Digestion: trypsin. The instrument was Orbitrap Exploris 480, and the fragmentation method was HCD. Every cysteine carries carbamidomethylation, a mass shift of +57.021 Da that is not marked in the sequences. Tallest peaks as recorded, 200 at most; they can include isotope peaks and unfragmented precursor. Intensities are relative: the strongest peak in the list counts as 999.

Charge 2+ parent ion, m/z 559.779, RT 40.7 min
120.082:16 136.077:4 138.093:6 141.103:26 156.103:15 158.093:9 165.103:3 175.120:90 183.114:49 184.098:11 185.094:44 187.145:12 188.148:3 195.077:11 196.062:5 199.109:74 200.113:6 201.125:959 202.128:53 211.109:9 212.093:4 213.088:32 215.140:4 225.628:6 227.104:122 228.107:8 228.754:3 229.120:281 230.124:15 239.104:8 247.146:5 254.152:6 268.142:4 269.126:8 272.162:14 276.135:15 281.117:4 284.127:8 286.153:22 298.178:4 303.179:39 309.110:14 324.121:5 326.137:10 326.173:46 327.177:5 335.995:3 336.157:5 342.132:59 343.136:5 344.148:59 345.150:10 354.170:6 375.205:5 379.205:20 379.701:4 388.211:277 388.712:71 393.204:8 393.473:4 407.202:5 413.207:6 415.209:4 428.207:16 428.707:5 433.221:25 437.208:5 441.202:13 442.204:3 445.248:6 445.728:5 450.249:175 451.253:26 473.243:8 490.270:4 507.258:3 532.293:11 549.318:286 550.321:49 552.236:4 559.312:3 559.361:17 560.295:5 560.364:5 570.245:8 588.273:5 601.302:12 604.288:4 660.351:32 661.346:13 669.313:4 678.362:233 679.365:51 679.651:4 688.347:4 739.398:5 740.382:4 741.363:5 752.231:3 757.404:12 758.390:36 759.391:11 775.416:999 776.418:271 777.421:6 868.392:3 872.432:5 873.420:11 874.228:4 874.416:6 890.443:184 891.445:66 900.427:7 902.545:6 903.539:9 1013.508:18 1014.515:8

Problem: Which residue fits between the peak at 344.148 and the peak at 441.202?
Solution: Gap: 97.054 | Match: proline (P) | Residue mass: 97.053

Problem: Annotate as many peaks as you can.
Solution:
imm. F	120.082
y1-NH3	158.093
y1	175.120
int DP-CO	185.094
int PE-CO	199.109
int PE-CO M+1	200.113
a2	201.125
a2 M+1	202.128
b2-H2O	211.109
int DP	213.088
int PE	227.104
int PE M+1	228.107
b2	229.120
b2 M+1	230.124
int VF	247.146
int FQ	276.135
y2-NH3	286.153
y2	303.179
int DPE-H2O	324.121
b3-H2O	326.137
int LDP	326.173
int LDP M+1	327.177
int DPE	342.132
int DPE M+1	343.136
b3	344.148
b3 M+1	345.150
int VFQ	375.205
y6-H2O(2+)	379.205
y6-NH3(2+)	379.701
y6(2+)	388.211
y6(2+) M+1	388.712
a4	413.207
y3-NH3	433.221
y7-NH3(2+)	437.208
b4	441.202
b4 M+1	442.204
y7(2+)	445.728
y3	450.249
y3 M+1	451.253
int PEVF	473.243
y4-NH3	532.293
y4	549.318
y4 M+1	550.321
b5-H2O	552.236
b5	570.245
int PEVFQ	601.302
y5-H2O	660.351
b6	669.313
y5	678.362
y5 M+1	679.365
y6-H2O	757.404
y6-NH3	758.390
y6-NH3 M+1	759.391
y6	775.416
y6 M+1	776.418
y6 M+2	777.421
y7-H2O	872.432
y7-NH3	873.420
y7-NH3 M+1	874.416
y7	890.443
y7 M+1	891.445

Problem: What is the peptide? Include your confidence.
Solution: DLDPEVFQR (very high)

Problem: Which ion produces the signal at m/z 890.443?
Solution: m/z 890.443 is due to y7, that is, the last 7 residues (DPEVFQR), charge 1+.

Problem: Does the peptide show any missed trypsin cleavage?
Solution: No site was missed.

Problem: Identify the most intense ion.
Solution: The identity of the m/z 775.416 peak is y6: the last 6 residues (PEVFQR), charge 1+.

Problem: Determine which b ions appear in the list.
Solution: b2, b3, b4, b5 and b6.